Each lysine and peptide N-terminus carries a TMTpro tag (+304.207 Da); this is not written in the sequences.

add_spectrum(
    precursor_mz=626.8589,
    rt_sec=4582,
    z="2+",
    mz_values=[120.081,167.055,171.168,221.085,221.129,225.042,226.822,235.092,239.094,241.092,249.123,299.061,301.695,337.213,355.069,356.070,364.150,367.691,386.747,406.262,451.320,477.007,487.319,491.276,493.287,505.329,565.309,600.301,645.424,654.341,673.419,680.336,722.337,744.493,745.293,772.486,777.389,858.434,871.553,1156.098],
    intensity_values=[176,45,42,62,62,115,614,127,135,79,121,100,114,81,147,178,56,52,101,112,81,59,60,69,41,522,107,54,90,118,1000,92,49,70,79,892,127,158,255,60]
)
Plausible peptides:
1. TVPAVVFTD - 99%
Modified residues: only the fixed ones
Precursor mass error: -0.2 ppm
Matched intensity: 55%
Cleavages seen: 6 of 8
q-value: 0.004
From protein: Dihydrolipoyl dehydrogenase (pdhD, Q6MPR7)
Protein positions: 345-353
Organism: Bdellovibrio bacteriovorus
Precursor neutral mass: 1251.703 Da
Fragment ions: 120.081 is F immonium; 221.129 is int(FT-CO); 235.092 is y2; 249.123 is int(FT); 364.150 is y3-H2O; 406.262 is b1; 487.319 is b2-H2O; 505.329 is b2; 645.424 is a4; 673.419 is b4; 744.493 is a5; 772.486 is b5; 871.553 is b6

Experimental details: Cleaved with trypsin. Instrument of acquisition: Orbitrap Fusion Lumos.